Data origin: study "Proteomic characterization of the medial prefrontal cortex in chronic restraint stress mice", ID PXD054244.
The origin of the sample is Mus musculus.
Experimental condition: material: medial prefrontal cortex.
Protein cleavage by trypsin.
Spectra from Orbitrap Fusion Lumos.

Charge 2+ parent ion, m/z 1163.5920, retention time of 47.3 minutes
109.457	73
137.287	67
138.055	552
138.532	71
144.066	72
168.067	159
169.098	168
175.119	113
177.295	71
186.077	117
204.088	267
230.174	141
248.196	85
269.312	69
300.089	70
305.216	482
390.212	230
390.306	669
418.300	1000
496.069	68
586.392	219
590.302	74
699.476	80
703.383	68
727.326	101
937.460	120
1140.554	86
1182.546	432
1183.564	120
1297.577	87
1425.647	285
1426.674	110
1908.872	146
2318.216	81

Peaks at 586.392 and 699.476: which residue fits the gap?
gap=113.084; residue=leucine or isoleucine (L/I); residue mass=113.084

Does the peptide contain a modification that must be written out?
Yes, record a TMTpro tag on the N-terminus.

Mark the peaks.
{"169.098": "int. PA", "175.119": "y1", "305.216": "intact tag", "390.212": "y3", "390.306": "a1", "418.300": "b1", "586.392": "b3", "699.476": "b4", "703.383": "y6", "937.460": "y8", "1182.546": "y10", "1297.577": "y11", "1425.647": "y12", "1908.872": "y17"}

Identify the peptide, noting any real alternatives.
[+304.2071]-LPAISDQDMNAYLAEQSR
Confidence: almost certain, 99%

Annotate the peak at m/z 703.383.
The signal at m/z 703.383 is annotated y6: the last 6 residues (LAEQSR), charge 1+.